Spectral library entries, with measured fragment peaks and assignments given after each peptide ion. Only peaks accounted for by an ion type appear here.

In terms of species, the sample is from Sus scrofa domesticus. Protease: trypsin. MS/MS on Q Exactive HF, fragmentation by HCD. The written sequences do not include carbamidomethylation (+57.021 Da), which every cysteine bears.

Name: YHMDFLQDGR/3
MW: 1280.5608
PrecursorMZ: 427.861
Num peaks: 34
101.071 192 immonium Q
104.053 41 immonium M
110.072 304 immonium H
112.087 51 immonium R-NH3
120.081 461 immonium F
136.076 158 immonium Y
157.108 13 y1-H2O+
158.092 166 y1-NH3+
175.119 166 y1+
215.114 96 y2-NH3+
229.111 98 y4-H2O++
232.140 999 y2+
238.118 19 y4++
241.112 16 HM-CO internal
247.075 21 MD internal
269.105 72 HM internal
273.135 90 a2+
274.102 14 b4++
301.130 533 b2+
329.156 19 y3-H2O+
330.140 43 y3-NH3+
347.167 392 y3+
384.133 101 HMD internal
394.142 25 MDF internal
432.169 124 b3+
457.214 85 y4-H2O+
458.199 366 y4-NH3+
475.226 513 y4+
529.187 24 b4-H2O+
531.203 63 HMDF internal
547.197 292 b4+
588.312 45 y5+
666.270 180 a5+
694.264 220 b5+
Confidence: 0.99

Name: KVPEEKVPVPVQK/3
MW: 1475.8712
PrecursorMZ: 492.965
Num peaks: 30
102.056 18 immonium E
129.103 999 y1-H2O+
130.087 34 y1-NH3+
147.113 54 y1+
200.175 15 a2+
210.161 47 b2-H2O+
211.145 28 b2-NH3+
228.171 54 b2+
236.152 17 y4++
257.162 53 y2-H2O+
258.145 153 y2-NH3+
275.172 116 y2+
325.188 145 PVQ internal
334.211 97 y6++
356.145 157 PEE internal
357.212 35 y3-NH3+
393.248 15 VPVP internal
396.731 19 b7-H2O++
405.740 22 b7++
454.271 44 b4+
471.293 582 y4+
484.240 196 PEEK internal
503.799 23 b9++
555.314 54 a5+
565.297 140 b5-H2O+
583.310 159 b5+
625.360 104 y11++
667.414 356 y6+
711.402 52 b6+
792.461 21 b7-H2O+
Confidence: 0.99

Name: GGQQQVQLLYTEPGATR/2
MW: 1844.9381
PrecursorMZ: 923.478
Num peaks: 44
129.066 37 GA internal
136.075 31 immonium Y
175.119 131 y1+
186.088 39 GQ internal
228.135 41 QV internal
242.150 41 QL internal
243.109 209 b3+
257.124 135 QQ internal
276.167 41 y2+
354.141 121 b4-NH3+
356.194 92 QQV internal
371.167 148 b4+
387.201 45 y4-NH3+
404.228 35 y4+
481.214 42 b5-H2O+
482.200 104 b5-NH3+
484.252 140 y5-NH3+
499.226 135 b5+
501.279 999 y5+
581.268 103 b6-NH3+
598.294 118 b6+
612.308 47 y6-H2O+
630.320 175 y6+
709.327 45 b7-NH3+
726.351 44 b7+
731.369 404 y7+
793.920 37 y14-NH3++
821.430 29 b8-H2O+
839.433 80 b8+
876.424 29 y8-H2O+
877.427 32 y8-H2O+ iso1
894.432 750 y8+
935.503 33 b9-NH3+
952.526 53 b9+
989.509 27 y9-H2O+
1007.517 599 y9+
1120.601 465 y10+
1230.645 81 y11-H2O+
1231.640 160 y11-NH3+
1248.661 758 y11+
1347.730 365 y12+
1458.760 59 y13-NH3+
1475.793 159 y13+
1603.856 27 y14+
Confidence: 0.99

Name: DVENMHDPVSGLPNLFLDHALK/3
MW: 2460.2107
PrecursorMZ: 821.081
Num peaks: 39
184.108 94 PN-CO internal
187.108 340 a2+
200.140 100 NL-CO internal
209.104 89 HA internal
212.104 677 PN internal
213.087 117 DP internal
215.103 125 b2+
228.134 156 NL internal
253.094 190 HD internal
260.197 108 y2+
325.188 347 LPN internal
331.235 95 y3+
437.215 99 LDHA internal
458.189 107 b4+
468.294 351 y4+
498.179 105 NMHD internal
575.818 127 y10-NH3++
583.320 227 y5+
584.336 548 y10++
589.232 107 b5+
696.408 419 y6+
700.363 119 PNLFLD internal
726.288 219 b6+
823.312 96 b7-H2O+
824.290 111 b7-NH3+
841.315 904 b7+
843.472 697 y7+
938.374 85 b8+
956.561 296 y8+
1037.426 188 b9+
1053.579 85 y9-NH3+
1070.605 327 y9+
1150.636 116 y10-NH3+
1163.473 260 b11-H2O+
1167.656 999 y10+
1181.491 610 b11+
1266.583 144 a12+
1294.579 522 b12+
1337.753 90 y12+
Confidence: 0.99